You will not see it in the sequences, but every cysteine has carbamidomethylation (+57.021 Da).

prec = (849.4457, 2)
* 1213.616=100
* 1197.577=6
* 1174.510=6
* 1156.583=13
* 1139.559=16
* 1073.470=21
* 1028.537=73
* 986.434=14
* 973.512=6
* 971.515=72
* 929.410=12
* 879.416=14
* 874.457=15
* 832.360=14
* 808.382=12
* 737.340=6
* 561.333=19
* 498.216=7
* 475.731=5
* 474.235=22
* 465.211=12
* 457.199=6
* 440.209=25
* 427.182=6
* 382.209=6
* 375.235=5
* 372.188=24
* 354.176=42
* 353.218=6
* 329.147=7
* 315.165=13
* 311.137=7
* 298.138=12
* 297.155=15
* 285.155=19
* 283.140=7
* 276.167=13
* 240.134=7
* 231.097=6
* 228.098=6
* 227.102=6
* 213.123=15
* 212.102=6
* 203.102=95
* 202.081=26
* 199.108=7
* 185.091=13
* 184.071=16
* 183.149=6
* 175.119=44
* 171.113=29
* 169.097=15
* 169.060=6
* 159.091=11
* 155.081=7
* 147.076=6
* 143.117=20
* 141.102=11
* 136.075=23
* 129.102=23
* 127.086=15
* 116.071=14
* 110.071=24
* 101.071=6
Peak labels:
175.119: y1 +R
276.167: y2 +T
375.235: y3 +V
561.333: y5 +SV
874.457: y8 +PSE
971.515: y9 +P
1028.537: y10 +G
1213.616: y12 +GQ
171.113: b2 +AV
285.155: b3 +N
372.188: b4 +S
1139.559: y11-NH3
354.176: b4-H2O
143.117: a2
127.086: internal GP-CO
155.081: internal GP
184.071: internal NS-H2O
185.091: internal PS
202.081: internal NS
283.140: internal QGP
297.155: internal NSI-H2O
315.165: internal NSI
498.216: internal PPSES
101.071: immonium Q
ID: AVNSIGQGPPSESVVTR
Estimated confidence: near certain, 99%
Mods: none
Molecular formula: C71H120N22O26
Monoisotopic mass: 1696.8744 Da
Cleavages seen: 11 of 16
Protein: Receptor-type tyrosine-protein phosphatase S (PTPRS, Q13332)
Location: 404-420
Taxon: Homo sapiens
Precursor neutral mass: 1696.877 Da
Residues the ladder does not order: A1-V2, G6-Q7, P10-E12, S13-V14

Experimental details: Sample organism: Homo sapiens. Sample details: strain: EBV-transformed B-lymphoblastoid cell line; material: cells; medium: RPMI with 10% fetal calf serum; extract: HLA-DQ bound peptides, anti-DQ affinity purification and acid elution; method: nano-LC C18, Q Exactive data-dependent acquisition, positive mode. Fragmentation was carried out by HCD.